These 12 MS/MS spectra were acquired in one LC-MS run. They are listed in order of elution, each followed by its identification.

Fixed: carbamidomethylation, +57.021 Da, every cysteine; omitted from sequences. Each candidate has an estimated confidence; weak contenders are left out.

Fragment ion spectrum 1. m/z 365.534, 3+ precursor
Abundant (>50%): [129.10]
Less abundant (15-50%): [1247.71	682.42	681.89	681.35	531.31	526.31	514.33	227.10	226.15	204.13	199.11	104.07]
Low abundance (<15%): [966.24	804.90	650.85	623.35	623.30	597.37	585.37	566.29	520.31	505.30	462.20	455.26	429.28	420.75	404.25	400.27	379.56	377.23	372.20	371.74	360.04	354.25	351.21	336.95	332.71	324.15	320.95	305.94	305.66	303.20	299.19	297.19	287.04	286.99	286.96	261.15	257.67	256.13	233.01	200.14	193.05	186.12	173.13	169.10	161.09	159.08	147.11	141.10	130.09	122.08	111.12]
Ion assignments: 147.11 y1 | 204.13 y2 | 303.20 y3 | 404.25 y4 | 505.30 y5 | 462.20 b4 | 129.10 y1-H2O | 130.09 y1-NH3 | 186.12 y2-H2O
Possible peptides:
1) KM[Oxidation]DAKTTVGK: 90%
Protein match: Formin-binding protein 1-like (FNBP1L, Q5T0N5)
Residues: 308-317
Residues whose order the peaks leave open: K1-A4

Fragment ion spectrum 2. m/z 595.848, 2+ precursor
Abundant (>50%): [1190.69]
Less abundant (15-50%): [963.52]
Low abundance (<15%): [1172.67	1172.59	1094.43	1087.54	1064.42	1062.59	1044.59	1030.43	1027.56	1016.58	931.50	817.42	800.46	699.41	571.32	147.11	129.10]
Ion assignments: 147.11 y1 | 571.32 y5 | 699.41 y6 | 800.46 y7 | 963.52 y8 | 1062.59 y9 | 931.50 b8 | 1044.59 b9 | 129.10 y1-H2O | 1027.56 b9-NH3 | 1016.58 a9 | 1190.69 prec
Possible peptides:
1) KVYTKSSHLK: 99%
Residues whose order the peaks leave open: S6-H8

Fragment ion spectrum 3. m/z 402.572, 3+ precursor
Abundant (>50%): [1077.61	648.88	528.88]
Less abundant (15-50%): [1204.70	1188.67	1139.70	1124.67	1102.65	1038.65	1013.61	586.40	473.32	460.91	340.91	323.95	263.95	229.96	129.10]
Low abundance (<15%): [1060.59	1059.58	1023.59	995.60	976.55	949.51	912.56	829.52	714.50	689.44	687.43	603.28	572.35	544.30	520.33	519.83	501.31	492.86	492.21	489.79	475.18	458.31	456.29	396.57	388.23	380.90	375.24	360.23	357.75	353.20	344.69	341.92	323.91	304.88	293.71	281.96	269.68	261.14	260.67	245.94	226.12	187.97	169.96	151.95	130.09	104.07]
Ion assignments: 360.23 y3 | 473.32 y4 | 586.40 y5 | 293.71 y5++ | 714.50 y6 | 357.75 y6++ | 829.52 y7 | 976.55 y8 | 1077.61 y9 | 492.21 b4 | 1059.58 b9 | 129.10 y1-H2O | 130.09 y1-NH3 | 456.29 y4-NH3 | 912.56 y8-CH4SO | 1013.61 y9-CH4SO | 1060.59 y9-NH3 | 475.18 b4-NH3 | 603.28 b5-NH3 | 995.60 b9-CH4SO | 396.57 prec-H2O+++
Possible peptides:
1) KTM[Oxidation]DKIIRGK: 99%
Protein match: Ribosomal protein S6 kinase beta-2 (RPS6KB2, Q9UBS0)
Residues: 276-285
Residues whose order the peaks leave open: R8-G9

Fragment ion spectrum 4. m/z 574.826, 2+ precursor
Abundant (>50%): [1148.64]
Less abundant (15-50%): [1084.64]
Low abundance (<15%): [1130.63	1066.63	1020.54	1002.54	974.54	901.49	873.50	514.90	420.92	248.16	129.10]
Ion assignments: 248.16 y2 | 901.49 b7 | 1002.54 b8 | 129.10 y1-H2O | 974.54 y8-H2O | 873.50 a7 | 1148.64 prec
Possible peptides:
1) RLNEKM[Oxidation]ITK: 90%
Protein match: Ankyrin repeat domain-containing protein 18A (ANKRD18A, Q8IVF6)
Residues: 374-382
Residues whose order the peaks leave open: R1-I7

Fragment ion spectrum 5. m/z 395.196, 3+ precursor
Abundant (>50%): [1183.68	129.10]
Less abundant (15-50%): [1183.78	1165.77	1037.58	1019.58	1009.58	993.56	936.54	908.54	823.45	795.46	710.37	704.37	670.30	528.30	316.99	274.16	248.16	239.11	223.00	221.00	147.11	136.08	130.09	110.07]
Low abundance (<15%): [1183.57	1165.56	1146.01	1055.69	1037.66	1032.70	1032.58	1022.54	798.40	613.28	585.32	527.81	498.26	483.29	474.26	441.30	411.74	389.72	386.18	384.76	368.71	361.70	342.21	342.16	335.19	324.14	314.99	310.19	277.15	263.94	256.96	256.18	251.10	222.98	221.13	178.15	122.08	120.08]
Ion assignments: 147.11 y1 | 248.16 y2 | 335.19 y3 | 498.26 y4 | 613.28 y5 | 670.30 y6 | 798.40 y7 | 239.11 b2 | 386.18 b3 | 129.10 y1-H2O | 130.09 y1-NH3 | 277.15 b5-H2O++ | 1183.57 prec | 110.07 imm. H | 120.08 imm. F | 136.08 imm. Y
Possible peptides:
1) HTFKGDYSTK: 99%
Protein match: Nectin-1 (NECTIN1, Q15223)
Residues: 383-392
Residues whose order the peaks leave open: H1-T2

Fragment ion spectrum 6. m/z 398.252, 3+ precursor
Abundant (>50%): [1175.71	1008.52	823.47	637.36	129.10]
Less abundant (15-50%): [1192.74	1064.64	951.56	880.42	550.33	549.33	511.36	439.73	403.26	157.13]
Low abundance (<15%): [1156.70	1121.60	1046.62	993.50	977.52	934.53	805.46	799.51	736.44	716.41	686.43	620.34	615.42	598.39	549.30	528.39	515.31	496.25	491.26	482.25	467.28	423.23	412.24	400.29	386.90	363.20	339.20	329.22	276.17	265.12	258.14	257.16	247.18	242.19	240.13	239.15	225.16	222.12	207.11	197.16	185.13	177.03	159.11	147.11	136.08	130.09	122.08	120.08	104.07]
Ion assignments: 147.11 y1 | 403.26 y3 | 550.33 y4 | 637.36 y5 | 736.44 y6 | 823.47 y7 | 412.24 y7++ | 951.56 y8 | 1064.64 y9 | 242.19 b2 | 129.10 y1-H2O | 130.09 y1-NH3 | 257.16 y2-H2O | 258.14 y2-NH3 | 620.34 y5-NH3 | 805.46 y7-H2O | 934.53 y8-NH3 | 467.28 y8-H2O++ | 225.16 b2-NH3 | 515.31 b9-NH3++ | 1192.74 prec | 329.22 internal-LKS | 363.20 internal-SFK | 491.26 internal-SFKQ | 120.08 imm. F
Possible peptides:
1) KLKSVSFKQK: 99%
Protein match: Retroelement silencing factor 1 (RESF1, Q9HCM1)
Residues: 1365-1374
Residues whose order the peaks leave open: K8-Q9

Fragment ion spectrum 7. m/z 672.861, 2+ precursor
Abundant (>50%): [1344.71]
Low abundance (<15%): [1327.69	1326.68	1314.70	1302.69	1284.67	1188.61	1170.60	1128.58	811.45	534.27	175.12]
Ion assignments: 175.12 y1 | 811.45 y7 | 1188.61 y10 | 534.27 b4 | 1170.60 b10 | 1344.71 prec
Possible peptides:
1) RVYDPASPQRR: 90%
Protein match: WD repeat-containing protein 74 (WDR74, Q6RFH5)
Residues: 208-218
Residues whose order the peaks leave open: V2-D4, P5-R10

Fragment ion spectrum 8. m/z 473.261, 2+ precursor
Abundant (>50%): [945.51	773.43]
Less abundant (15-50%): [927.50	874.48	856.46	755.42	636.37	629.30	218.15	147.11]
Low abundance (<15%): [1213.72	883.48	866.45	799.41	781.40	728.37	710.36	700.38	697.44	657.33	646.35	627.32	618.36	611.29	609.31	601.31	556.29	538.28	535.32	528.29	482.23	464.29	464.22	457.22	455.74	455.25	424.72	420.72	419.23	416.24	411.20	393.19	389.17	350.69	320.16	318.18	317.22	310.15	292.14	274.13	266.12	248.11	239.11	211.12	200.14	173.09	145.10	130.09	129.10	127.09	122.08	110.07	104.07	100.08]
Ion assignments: 147.11 y1 | 218.15 y2 | 317.22 y3 | 464.29 y4 | 535.32 y5 | 636.37 y6 | 773.43 y7 | 874.48 y8 | 173.09 b2 | 310.15 b3 | 411.20 b4 | 482.23 b5 | 629.30 b6 | 728.37 b7 | 799.41 b8 | 129.10 y1-H2O | 130.09 y1-NH3 | 200.14 y2-H2O | 618.36 y6-H2O | 755.42 y7-H2O | 856.46 y8-H2O | 292.14 b3-H2O | 393.19 b4-H2O | 464.22 b5-H2O | 611.29 b6-H2O | 710.36 b7-H2O | 781.40 b8-H2O | 145.10 a2 | 601.31 a6 | 700.38 a7 | 945.51 prec | 211.12 internal-TH-CO | 239.11 internal-TH | 318.18 internal-AFV | 320.16 internal-TAF | 419.23 internal-TAFV | 457.22 internal-HTAF | 110.07 imm. H
Possible peptides:
1) ATHTAFVAK: 99%
Protein match: Lamina-associated polypeptide 2, isoform alpha (TMPO, P42166)
Residues: 583-591
Residues whose order the peaks leave open: none

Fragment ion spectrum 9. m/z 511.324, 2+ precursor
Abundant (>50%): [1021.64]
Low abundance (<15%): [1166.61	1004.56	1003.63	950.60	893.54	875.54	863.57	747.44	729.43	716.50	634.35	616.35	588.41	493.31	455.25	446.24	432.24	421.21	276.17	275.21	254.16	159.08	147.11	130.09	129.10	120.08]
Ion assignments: 147.11 y1 | 275.21 y2 | 588.41 y5 | 716.50 y6 | 863.57 y7 | 950.60 y8 | 159.08 b2 | 634.35 b6 | 747.44 b7 | 875.54 b8 | 129.10 y1-H2O | 130.09 y1-NH3 | 616.35 b6-H2O | 729.43 b7-H2O | 1021.64 prec | 120.08 imm. F
Possible peptides:
1) ASFKTVIKK: 99%
Protein match: Coiled-coil domain-containing protein 15 (CCDC15, Q0P6D6)
Residues: 185-193
Residues whose order the peaks leave open: T5-V6

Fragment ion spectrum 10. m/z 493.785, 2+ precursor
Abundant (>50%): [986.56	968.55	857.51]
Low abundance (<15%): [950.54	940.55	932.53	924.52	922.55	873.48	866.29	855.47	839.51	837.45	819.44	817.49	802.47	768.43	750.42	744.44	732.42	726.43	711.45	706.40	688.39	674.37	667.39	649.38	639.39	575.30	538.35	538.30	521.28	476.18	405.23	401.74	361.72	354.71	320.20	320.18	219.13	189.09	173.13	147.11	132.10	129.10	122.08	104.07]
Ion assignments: 132.10 y1 | 219.13 y2 | 320.18 y3 | 667.39 b6 | 768.43 b7 | 855.47 b8 | 839.51 y8-H2O | 521.28 b5-H2O | 649.38 b6-H2O | 750.42 b7-H2O | 837.45 b8-H2O | 639.39 a6 | 986.56 prec | 538.35 internal-PRVGK
Possible peptides:
1) EPRVGKTSL: 99%
Protein match: Mitochondrial Rho GTPase 1 (RHOT1, Q8IXI2)
Residues: 12-20
Residues whose order the peaks leave open: E1-K6

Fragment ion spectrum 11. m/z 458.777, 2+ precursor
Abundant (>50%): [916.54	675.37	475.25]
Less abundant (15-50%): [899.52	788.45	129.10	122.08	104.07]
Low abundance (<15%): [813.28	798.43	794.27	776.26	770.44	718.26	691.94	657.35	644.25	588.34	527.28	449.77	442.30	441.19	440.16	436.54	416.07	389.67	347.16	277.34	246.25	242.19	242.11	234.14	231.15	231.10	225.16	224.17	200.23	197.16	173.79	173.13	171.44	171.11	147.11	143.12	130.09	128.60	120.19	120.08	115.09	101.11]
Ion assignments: 147.11 y1 | 234.14 y2 | 475.25 y5 | 588.34 y6 | 675.37 y7 | 788.45 y8 | 242.19 b2 | 442.30 b4 | 770.44 b8 | 129.10 y1-H2O | 130.09 y1-NH3 | 657.35 y7-H2O | 224.17 b2-H2O | 225.16 b2-NH3 | 101.11 a1 | 449.77 prec-H2O++ | 916.54 prec | 242.11 internal-PGS
Possible peptides:
1) KLSLPGSSK: 99%
Protein match: E3 ubiquitin-protein ligase TRIP12 (TRIP12, Q14669)
Residues: 276-284
Residues whose order the peaks leave open: P5-S7

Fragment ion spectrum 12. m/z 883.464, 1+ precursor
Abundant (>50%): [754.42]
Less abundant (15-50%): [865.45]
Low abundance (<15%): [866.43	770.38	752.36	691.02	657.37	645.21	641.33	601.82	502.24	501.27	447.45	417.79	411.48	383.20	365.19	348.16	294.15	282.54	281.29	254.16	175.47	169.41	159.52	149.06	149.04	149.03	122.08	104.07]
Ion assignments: 501.27 y6 | 657.37 y7 | 754.42 y8 | 383.20 b3 | 752.36 b8 | 865.45 prec-H2O | 866.43 prec-NH3 | 254.16 internal-PR
Possible peptides:
1) EPRPGAGSL: 95%
Residues whose order the peaks leave open: P4-S8

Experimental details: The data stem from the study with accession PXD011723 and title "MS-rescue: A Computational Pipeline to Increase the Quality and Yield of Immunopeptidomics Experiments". Sample origin: Homo sapiens. Immunopeptidomics of the Jurkat T-cell leukemia line, in which HLA class I peptides were isolated after cell lysis with different detergents at concentrations above or below their critical micelle concentration. The data serve to test a computational pipeline that refines peptide-spectrum assignment using the HLA allele binding specificities of the cell line. The sample: strain: Jurkat; material: cells; health: T-cell acute lymphoblastic leukemia; treatment: lysis with sodium deoxycholate; dose: 0.25% (w/v); extract: HLA class I immunoprecipitation (W6/32); fraction: pooled odd fractions. Digestion: none; peptides measured without protease treatment. Instrument: Orbitrap Fusion Lumos.